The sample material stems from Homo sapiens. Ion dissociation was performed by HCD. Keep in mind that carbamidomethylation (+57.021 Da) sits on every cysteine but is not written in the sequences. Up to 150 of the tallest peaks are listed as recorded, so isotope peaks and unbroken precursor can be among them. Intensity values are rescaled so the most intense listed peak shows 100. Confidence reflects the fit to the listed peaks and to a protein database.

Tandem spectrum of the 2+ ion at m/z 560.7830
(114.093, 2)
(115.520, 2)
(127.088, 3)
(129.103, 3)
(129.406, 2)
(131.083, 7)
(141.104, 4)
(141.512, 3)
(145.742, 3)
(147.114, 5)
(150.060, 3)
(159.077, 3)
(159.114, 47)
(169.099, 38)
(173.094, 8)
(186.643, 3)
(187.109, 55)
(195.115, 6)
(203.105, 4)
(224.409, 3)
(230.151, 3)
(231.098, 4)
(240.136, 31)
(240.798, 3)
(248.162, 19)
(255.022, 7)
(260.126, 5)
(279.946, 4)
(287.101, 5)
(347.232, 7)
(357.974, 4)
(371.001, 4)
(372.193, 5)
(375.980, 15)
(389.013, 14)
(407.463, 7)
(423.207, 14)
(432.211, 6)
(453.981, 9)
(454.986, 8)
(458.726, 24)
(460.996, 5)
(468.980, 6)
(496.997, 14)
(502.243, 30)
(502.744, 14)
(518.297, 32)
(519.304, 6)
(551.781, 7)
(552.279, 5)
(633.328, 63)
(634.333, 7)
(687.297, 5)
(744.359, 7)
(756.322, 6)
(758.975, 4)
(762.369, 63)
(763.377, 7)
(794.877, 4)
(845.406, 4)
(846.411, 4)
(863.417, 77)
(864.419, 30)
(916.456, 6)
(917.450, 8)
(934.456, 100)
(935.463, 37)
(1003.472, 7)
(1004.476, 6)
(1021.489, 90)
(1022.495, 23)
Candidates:
#1 VSATEDGNVTK (99%)
Molecular formula: C45H77N13O20
Error: +9.5 ppm
From protein: Gasdermin-E (GSDME, O60443)
Location: 193-203
Measured neutral mass: 1119.551 Da
Peaks accounted for:
- 129.10: y1-H2O
- 131.08: int(SA-CO)
- 147.11: y1
- 159.08: int(SA)
- 159.11: a2
- 169.10: b2-H2O
- 173.09: int(AT)
- 187.11: b2
- 203.11: int(TE-CO)
- 230.15: a3
- 231.10: int(TE)
- 240.14: b3-H2O
- 248.16: y2
- 260.13: int(SAT)
- 287.10: int(DGN)
- 347.23: y3
- 372.19: int(GNVT)
- 423.21: y8-H2O²⁺
- 432.21: y8²⁺
- 458.73: y9-H2O²⁺
- 502.24: y10-H2O²⁺
- 502.74: y10-H2O²⁺ iso1
- 518.30: y5
- 519.30: y5 iso1
- 551.78: precursor-H2O²⁺
- 552.28: precursor-H2O²⁺ iso1
- 633.33: y6
- 634.33: y6 iso1
- 744.36: y7-H2O
- 756.32: b8-H2O
- 762.37: y7
- 763.38: y7 iso1
- 845.41: y8-H2O
- 846.41: y8-H2O iso1
- 863.42: y8
- 864.42: y8 iso1
- 934.46: y9
- 935.46: y9 iso1
- 1003.47: y10-H2O
- 1004.48: y10-H2O iso1
- 1021.49: y10
- 1022.50: y10 iso1